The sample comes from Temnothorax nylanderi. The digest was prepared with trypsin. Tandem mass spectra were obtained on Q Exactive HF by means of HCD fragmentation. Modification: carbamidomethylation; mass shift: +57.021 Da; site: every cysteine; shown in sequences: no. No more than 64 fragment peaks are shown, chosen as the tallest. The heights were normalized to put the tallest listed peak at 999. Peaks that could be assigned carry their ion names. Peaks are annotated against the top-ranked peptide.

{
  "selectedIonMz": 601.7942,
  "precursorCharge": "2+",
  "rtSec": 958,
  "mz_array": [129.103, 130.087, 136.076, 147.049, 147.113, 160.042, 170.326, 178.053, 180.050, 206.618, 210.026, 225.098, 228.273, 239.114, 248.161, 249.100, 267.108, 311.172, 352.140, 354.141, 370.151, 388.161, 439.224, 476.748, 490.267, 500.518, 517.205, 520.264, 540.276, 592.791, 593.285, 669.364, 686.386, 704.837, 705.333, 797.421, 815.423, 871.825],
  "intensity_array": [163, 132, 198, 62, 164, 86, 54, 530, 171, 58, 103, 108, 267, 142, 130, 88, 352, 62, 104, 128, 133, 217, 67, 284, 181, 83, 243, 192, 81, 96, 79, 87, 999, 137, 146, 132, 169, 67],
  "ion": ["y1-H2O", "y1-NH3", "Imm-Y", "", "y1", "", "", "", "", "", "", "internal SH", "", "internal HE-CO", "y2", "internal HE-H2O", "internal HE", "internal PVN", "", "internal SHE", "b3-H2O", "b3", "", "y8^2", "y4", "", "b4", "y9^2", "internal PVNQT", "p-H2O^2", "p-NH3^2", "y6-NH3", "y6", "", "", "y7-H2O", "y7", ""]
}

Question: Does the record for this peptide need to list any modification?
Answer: Negative.

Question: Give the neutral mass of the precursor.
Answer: 1201.574 Da, found by subtracting 1.00728 from the m/z and multiplying the difference by 2.

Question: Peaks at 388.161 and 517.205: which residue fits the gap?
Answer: The gap is 129.044, which matches glutamate (E), residue mass 129.043.

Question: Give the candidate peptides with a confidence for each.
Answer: YSHEPVNQTK
Estimated probability: 99%

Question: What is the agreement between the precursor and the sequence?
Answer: The expected m/z is 601.7937, making the error +0.9 ppm.

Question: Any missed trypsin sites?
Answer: The peptide contains none.